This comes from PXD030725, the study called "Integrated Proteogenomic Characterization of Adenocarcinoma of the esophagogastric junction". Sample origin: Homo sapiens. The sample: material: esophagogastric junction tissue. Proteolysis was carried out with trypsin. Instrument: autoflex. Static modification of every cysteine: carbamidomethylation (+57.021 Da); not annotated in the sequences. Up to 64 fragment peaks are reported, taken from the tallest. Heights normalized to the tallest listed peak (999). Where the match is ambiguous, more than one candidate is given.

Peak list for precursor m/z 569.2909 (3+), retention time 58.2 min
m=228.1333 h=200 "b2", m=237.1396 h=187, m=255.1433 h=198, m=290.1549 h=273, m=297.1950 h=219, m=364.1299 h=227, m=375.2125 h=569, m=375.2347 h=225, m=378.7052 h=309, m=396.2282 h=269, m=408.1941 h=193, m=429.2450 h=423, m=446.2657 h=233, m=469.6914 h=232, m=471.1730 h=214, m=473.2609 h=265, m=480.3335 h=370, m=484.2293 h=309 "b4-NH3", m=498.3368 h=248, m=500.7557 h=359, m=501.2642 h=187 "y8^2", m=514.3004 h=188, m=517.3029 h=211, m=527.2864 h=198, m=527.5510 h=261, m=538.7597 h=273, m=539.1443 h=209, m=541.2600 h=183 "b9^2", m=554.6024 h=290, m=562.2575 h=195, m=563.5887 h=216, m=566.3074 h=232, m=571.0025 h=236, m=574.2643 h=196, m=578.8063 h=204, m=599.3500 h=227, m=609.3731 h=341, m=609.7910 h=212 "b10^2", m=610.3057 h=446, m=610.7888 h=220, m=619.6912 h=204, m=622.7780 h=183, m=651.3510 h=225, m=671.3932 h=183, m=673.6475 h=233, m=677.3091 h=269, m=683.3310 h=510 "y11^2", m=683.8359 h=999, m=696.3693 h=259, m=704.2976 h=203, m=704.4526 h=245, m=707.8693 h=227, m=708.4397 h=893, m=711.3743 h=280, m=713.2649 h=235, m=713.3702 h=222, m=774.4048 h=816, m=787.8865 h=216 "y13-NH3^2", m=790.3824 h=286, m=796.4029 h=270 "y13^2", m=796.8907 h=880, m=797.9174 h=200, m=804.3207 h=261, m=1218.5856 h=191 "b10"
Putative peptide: NLLCGFYGRHAELR
Reliability: highly likely
Molecular formula: C75H116N24O20S; Monoisotopic mass: 1704.8518 Da; Precursor mass error: -0.6 ppm; Share of listed intensity explained: 12%; Measured neutral mass: 1704.851 Da